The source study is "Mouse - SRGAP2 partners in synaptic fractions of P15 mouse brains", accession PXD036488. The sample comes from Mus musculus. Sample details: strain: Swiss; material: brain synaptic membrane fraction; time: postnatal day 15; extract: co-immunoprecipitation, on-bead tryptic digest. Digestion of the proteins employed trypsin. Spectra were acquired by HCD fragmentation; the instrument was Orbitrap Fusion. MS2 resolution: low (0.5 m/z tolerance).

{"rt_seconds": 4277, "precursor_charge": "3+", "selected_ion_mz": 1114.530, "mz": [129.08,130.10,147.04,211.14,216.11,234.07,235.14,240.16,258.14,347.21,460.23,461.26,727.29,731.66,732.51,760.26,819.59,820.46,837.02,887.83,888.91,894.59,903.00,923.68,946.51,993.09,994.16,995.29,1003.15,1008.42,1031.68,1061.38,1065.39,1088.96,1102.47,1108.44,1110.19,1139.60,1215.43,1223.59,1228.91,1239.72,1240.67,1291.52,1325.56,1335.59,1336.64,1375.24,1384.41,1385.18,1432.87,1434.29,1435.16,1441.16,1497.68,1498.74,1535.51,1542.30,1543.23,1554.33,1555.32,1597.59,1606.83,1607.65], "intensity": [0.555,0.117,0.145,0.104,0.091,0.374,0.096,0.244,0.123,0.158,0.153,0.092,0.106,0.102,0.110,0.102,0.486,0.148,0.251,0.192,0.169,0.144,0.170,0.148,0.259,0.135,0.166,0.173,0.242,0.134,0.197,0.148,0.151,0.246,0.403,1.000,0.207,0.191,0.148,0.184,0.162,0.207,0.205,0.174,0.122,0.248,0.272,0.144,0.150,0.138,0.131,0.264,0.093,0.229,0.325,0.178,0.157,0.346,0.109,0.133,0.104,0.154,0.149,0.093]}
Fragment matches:
y1-H2O+ 129.08
y1+ 147.04
y2-H2O+ 216.11
y2+ 234.07
b2-H2O+ 240.16
b2+ 258.14
y3+ 347.21
y4+ 460.23
y7+ 731.66
y18++ 837.02
b9+ 995.29
y21++ 1008.42
b20++ 1061.38
parent-H2O+++ 1108.44
y23++ 1110.19
b27-H2O++ 1325.56
y15+ 1335.59
b29-H2O++ 1432.87
y31++ 1542.30
ID: KESESCDCLQGFQLTHSLGGGTGSGMGTLLISK
Confidence in the match: 0.99
Modified residues: none | Theoretical neutral mass: 3340.5738 Da | Intensity explained: 37% | Precursor neutral mass: 3340.568 Da | Order not shown by the fragments: K1-E2, S3-L9, G11-F12, Q13-T15, H16-L18, G21-M26, G27-L29